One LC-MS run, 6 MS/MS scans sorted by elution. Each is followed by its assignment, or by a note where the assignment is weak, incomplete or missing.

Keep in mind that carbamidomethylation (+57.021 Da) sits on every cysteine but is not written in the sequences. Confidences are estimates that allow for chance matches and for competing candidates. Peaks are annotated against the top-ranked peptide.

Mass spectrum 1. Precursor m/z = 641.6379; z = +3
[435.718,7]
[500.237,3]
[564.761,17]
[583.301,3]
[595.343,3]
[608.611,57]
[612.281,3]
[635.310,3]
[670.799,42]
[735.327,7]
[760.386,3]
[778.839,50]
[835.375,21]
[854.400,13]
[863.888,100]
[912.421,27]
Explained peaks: y6++ = 435.718, y7++ = 500.237, y8++ = 564.761, b6+ = 583.301, y15+++ = 608.611, y10++ = 670.799, y11++ = 735.327, y12++ = 778.839, y13++ = 835.375, y14++ = 863.888, y15++ = 912.421
What it could be:
* VPGLSEPDEEGW[Dioxidation]RTYR, probability 85%
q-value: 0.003

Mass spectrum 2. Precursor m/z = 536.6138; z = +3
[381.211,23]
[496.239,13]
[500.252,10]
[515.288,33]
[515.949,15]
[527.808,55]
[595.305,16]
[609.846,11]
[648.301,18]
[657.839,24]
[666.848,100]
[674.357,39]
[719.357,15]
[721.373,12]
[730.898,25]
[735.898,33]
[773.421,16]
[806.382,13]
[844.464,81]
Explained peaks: y3+ = 381.211, y4+ = 496.239, y5+ = 595.305, b11++ = 657.839, y11++ = 666.848, y12++ = 730.898
What it could be:
* M[Oxidation]KDRLH[Oxidation]TVVDSFK, probability 65%

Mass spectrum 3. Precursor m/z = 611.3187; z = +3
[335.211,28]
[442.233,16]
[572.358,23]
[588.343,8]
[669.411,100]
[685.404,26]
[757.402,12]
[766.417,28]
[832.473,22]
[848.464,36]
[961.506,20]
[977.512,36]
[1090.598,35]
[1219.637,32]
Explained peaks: internal PSKE = 442.233, y5+ = 572.358, y6+ = 685.404, y13-H2O++ = 757.402, y13++ = 766.417, y7+ = 848.464, y8+ = 977.512, y9+ = 1090.598, y10+ = 1219.637
What it could be:
* WNPSKEIEYP[Oxidation]GQVLR, probability 45%

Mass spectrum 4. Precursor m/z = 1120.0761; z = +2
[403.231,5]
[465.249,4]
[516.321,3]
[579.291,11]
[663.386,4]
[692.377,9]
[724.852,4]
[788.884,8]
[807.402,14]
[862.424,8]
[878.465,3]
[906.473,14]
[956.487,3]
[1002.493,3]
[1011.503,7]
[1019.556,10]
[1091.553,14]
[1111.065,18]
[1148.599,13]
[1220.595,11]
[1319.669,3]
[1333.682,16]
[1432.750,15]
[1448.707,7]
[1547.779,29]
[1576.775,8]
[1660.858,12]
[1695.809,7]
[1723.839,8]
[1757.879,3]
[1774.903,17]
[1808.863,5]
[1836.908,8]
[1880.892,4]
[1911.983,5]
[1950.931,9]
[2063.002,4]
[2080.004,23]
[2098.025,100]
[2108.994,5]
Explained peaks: y8+ = 906.473, b8+ = 1091.553, parent-H2O++ = 1111.065, y10+ = 1148.599, b10+ = 1333.682
What it could be:
* QKTRM[Oxidation]MWLID[Methyl]ELGVEGFR, probability 20%
* QKTRMM[Oxidation]WLIDELGVE[Methyl]GFR, probability 5%

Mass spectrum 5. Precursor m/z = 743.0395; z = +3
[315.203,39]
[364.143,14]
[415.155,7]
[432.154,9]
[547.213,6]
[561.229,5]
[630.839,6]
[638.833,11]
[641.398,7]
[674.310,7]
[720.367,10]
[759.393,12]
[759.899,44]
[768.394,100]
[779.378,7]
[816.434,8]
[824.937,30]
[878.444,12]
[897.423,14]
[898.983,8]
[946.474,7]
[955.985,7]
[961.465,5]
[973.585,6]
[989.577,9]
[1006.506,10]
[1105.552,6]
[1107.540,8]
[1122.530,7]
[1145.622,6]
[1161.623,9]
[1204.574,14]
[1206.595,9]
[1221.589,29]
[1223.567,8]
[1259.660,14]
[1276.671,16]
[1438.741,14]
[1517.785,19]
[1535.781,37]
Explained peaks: y3+ = 315.203, b5-H2O+ = 561.229, y6+ = 641.398, b6-H2O+ = 674.310, y14-H2O++ = 759.393, y14++ = 768.394, y15++ = 824.937, y17++ = 955.985, y9+ = 973.585, y18++ = 1006.506, y11+ = 1145.622, y12+ = 1259.660, y14-H2O+ = 1517.785, y14+ = 1535.781
What it could be:
* TNTDFLP[Oxidation]YNGDGFKVQVPAK, probability 35%

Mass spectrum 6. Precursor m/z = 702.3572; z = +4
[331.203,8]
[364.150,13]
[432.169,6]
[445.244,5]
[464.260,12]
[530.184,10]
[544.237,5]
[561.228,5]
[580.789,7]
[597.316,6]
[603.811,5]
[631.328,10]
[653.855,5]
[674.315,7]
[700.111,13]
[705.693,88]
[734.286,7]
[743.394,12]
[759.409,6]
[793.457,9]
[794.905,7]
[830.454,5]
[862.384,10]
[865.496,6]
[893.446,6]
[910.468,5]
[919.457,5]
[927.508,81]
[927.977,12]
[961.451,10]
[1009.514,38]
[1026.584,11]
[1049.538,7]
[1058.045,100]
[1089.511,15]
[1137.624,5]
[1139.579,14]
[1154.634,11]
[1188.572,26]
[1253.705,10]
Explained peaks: y3+ = 331.203, internal TDF = 364.150, b4+ = 432.169, y4+ = 445.244, y8++ = 464.260, b5-H2O+ = 561.228, internal PAKWN = 597.316, y5+ = 631.328, b6-H2O+ = 674.315, y19+++ = 705.693, y20+++ = 743.394, y6+ = 759.409, y14++ = 793.457, y7+ = 830.454, y8-NH3+ = 910.468, y17-NH3++ = 919.457, y8+ = 927.508, y17++ = 927.977, y18++ = 1009.514, y9+ = 1026.584, y19-NH3++ = 1049.538, y19++ = 1058.045, y10-NH3+ = 1137.624, y10+ = 1154.634, y11+ = 1253.705
What it could be:
* TNTDFLPYN[Ammonia-loss]GDGFKVQVPAKWNPSK, probability 70%

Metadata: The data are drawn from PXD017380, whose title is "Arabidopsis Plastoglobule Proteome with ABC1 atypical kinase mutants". The biological material was derived from Arabidopsis thaliana. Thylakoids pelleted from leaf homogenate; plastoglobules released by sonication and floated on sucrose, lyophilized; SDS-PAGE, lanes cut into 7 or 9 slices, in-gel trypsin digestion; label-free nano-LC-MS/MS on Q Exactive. Recorded for this sample: strain: Col-0; time: 2.5 weeks growth; medium: soil, 16 hour photoperiod. The proteins were cleaved with trypsin. Acquisition instrument: Q Exactive.